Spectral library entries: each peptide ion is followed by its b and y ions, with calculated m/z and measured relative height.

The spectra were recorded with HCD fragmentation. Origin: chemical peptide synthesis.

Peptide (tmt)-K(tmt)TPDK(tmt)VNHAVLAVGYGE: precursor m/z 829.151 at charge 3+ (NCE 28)
148.060,9 <y1>;
205.082,27 <y2>;
368.145,23 <y3>;
425.167,14 <y4>;
450.781,27 <b4^2>;
524.235,27 <y5>;
595.272,14 <y6>;
678.945,9 <b6^2>;
708.356,14 <y7>;
735.966,18 <b7^2>;
793.449,9 <y13^2>;
804.495,41 <b8^2>;
840.014,64 <b9^2>;
889.548,100 <b10^2>;
900.555,14 <b4>;
946.090,95 <b11^2>;
981.609,91 <b12^2>;
1031.143,50 <b13^2>;
1059.654,50 <b14^2>;
1141.185,9 <b15^2>

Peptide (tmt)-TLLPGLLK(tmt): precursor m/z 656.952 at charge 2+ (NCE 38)
331.218,22 <b1>;
376.276,21 <y1>;
378.763,3 <y5^2>;
444.302,54 <b2>;
489.360,12 <y2>;
557.386,63 <b3>;
602.444,3 <y3>;
654.439,1 <b4>;
659.465,8 <y4>;
711.460,5 <b5>;
756.518,100 <y5>;
824.544,7 <b6>;
869.602,14 <y6>;
937.628,5 <b7>;
982.686,8 <y7>

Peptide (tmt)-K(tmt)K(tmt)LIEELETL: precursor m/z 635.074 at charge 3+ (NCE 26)
132.102,18 <y1>;
233.150,71 <y2>;
294.218,2 <b1^2>;
362.192,5 <y3>;
529.389,2 <b3^2>;
585.931,11 <b4^2>;
650.452,9 <b5^2>;
714.973,31 <b6^2>;
771.515,35 <b7^2>;
836.037,100 <b8^2>;
886.560,22 <b9^2>

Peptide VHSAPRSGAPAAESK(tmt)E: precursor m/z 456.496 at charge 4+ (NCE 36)
148.060,43 <y1>;
237.135,99 <b2>;
324.167,9 <b3>;
432.228,100 <b9^2>;
480.754,20 <b10^2>;
505.318,54 <y2>;
516.273,60 <b11^2>;
551.791,18 <b12^2>;
592.350,85 <y3>;
666.359,4 <y11^2>;
721.393,16 <y4>;
792.430,6 <y5>;
838.458,13 <b15^2>;
863.448,30 <b9>;
1031.538,8 <b11>

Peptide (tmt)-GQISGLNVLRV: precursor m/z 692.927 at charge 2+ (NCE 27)
274.187,10 <y2>;
287.192,14 <b1>;
415.250,29 <b2>;
486.340,5 <y4>;
528.334,24 <b3>;
615.366,14 <b4>;
634.388,100 <b10^2>;
770.488,10 <y7>;
785.472,10 <b6>;
857.520,19 <y8>;
899.515,14 <b7>;
970.604,10 <y9>;
998.583,14 <b8>;
1111.667,5 <b9>

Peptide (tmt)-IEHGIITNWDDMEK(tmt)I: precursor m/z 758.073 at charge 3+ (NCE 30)
333.692,100 <b4^2>;
390.234,100 <b5^2>;
446.776,51 <b6^2>;
472.297,15 <b2>;
489.360,50 <y2>;
497.300,31 <b7^2>;
554.322,49 <b8^2>;
609.356,14 <b3>;
618.402,55 <y3>;
647.361,37 <b9^2>;
666.377,36 <b4>;
704.875,24 <b10^2>;
749.443,58 <y4>;
762.388,44 <b11^2>;
779.461,61 <b5>;
864.470,46 <y5>;
892.545,24 <b6>;
979.497,72 <y6>;
1165.576,28 <y7>;
1279.619,19 <y8>;
1380.667,20 <y9>

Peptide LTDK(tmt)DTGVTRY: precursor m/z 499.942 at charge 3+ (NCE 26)
182.081,5 <y1>;
215.139,19 <b2>;
330.166,3 <b3>;
344.216,8 <b4^2>;
348.687,3 <y6^2>;
401.729,8 <b5^2>;
439.230,12 <y3>;
452.253,9 <b6^2>;
538.298,10 <y4>;
584.830,24 <y8^2>;
595.320,71 <y5>;
642.343,100 <y9^2>;
687.424,3 <b4>;
692.867,75 <y10^2>;
696.367,38 <y6>;
802.451,4 <b5>;
811.394,34 <y7>

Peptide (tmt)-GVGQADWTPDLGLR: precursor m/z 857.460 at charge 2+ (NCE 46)
175.119,70 <y1>;
287.192,69 <b1>;
288.203,11 <y2>;
345.224,10 <y3>;
386.260,27 <b2>;
443.282,22 <b3>;
458.309,100 <y4>;
571.340,30 <b4>;
573.336,3 <y5>;
642.377,9 <b5>;
670.388,9 <y6>;
757.404,51 <b6>;
771.436,2 <y7>;
943.484,3 <b7>;
957.515,8 <y8>;
1044.531,1 <b8>

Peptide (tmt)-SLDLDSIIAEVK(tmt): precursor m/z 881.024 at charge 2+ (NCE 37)
317.202,40 <b1>;
376.276,73 <y1>;
430.286,20 <b2>;
475.344,52 <y2>;
545.313,100 <b3>;
604.387,25 <y3>;
658.397,14 <b4>;
675.424,43 <y4>;
773.424,56 <b5>;
788.508,25 <y5>;
860.456,35 <b6>;
901.592,6 <y6>;
973.540,26 <b7>;
988.624,20 <y7>;
1086.624,18 <b8>;
1103.651,8 <y8>;
1157.661,10 <b9>;
1216.735,10 <y9>;
1286.704,12 <b10>;
1331.762,4 <y10>;
1385.773,4 <b11>;
1444.846,2 <y11>

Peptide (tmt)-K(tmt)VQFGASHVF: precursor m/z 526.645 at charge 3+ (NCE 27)
166.086,5 <y1>;
265.155,17 <y2>;
343.752,1 <b2^2>;
402.214,3 <y3>;
407.781,4 <b3^2>;
481.315,3 <b4^2>;
509.826,4 <b5^2>;
545.345,19 <b6^2>;
588.861,100 <b7^2>;
657.390,71 <b8^2>;
1176.714,3 <b7>